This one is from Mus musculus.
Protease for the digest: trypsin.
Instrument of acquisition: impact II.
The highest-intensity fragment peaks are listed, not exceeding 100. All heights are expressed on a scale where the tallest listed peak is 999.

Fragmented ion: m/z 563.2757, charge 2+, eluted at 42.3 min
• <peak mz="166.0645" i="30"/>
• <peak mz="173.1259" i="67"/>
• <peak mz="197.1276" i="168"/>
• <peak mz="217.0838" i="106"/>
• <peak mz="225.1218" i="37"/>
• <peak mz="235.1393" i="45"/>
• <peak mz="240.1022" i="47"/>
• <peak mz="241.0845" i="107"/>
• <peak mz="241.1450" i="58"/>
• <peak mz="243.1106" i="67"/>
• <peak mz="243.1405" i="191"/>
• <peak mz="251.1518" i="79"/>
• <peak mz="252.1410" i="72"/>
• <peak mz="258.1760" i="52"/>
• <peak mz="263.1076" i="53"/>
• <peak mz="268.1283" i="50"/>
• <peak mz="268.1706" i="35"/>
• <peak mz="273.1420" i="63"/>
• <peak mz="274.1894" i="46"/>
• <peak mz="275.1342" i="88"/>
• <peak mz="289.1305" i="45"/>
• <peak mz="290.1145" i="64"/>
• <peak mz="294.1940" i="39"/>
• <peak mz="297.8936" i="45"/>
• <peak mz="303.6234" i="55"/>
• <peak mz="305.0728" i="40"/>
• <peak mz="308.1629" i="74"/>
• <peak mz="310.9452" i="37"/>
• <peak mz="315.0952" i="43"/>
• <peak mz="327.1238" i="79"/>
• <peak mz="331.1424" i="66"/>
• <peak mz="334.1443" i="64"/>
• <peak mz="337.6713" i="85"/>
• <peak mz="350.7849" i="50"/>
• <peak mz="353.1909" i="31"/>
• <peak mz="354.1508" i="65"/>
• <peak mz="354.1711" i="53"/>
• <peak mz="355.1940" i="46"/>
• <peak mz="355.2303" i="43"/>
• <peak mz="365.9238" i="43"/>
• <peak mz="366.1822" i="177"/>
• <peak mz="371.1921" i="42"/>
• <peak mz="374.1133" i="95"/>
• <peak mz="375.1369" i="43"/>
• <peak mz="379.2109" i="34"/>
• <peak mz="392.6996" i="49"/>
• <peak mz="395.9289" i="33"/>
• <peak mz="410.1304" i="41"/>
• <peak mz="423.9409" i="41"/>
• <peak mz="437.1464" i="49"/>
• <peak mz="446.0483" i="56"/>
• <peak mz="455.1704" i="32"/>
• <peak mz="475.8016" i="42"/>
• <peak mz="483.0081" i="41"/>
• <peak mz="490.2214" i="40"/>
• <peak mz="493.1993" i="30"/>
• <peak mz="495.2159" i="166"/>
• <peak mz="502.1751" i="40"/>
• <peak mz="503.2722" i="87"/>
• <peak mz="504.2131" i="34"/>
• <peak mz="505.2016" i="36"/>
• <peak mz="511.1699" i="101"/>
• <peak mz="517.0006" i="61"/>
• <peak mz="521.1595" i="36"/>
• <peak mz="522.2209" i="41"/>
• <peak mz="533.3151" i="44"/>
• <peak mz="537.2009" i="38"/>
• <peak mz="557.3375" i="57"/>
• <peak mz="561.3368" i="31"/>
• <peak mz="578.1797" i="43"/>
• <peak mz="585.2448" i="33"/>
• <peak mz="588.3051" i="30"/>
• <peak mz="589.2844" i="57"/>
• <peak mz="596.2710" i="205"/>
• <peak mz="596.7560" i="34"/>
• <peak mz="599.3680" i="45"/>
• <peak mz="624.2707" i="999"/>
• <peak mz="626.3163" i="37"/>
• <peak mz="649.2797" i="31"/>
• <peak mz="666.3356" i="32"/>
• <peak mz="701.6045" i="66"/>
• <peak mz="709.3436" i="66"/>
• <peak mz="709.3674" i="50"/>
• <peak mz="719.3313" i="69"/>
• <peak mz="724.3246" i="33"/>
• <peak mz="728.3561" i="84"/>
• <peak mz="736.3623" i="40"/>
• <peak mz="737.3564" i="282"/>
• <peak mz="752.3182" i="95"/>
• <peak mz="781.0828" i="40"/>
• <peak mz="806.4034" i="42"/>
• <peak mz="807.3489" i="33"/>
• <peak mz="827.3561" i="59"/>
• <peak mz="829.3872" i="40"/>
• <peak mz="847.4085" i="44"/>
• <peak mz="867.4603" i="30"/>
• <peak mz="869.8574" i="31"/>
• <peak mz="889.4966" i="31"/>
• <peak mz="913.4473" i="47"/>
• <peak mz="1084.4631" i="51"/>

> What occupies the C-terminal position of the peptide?
L/I (leucine or isoleucine).

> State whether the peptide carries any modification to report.
No, none.

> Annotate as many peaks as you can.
{"243.1405": "y2-H2O", "251.1518": "b2", "366.1822": "b3", "596.2710": "a5", "624.2707": "b5", "737.3564": "b6", "847.4085": "b7-H2O"}

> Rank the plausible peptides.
{"LHDEEIQEL": "90%"}

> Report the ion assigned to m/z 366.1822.
m/z: 366.1822 | Ion: b3 | Description: the first 3 residues (LHD), charge 1+

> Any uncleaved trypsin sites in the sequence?
It has none.

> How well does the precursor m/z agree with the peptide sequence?
The calculated m/z comes out at 563.2748, for an error of +1.7 ppm.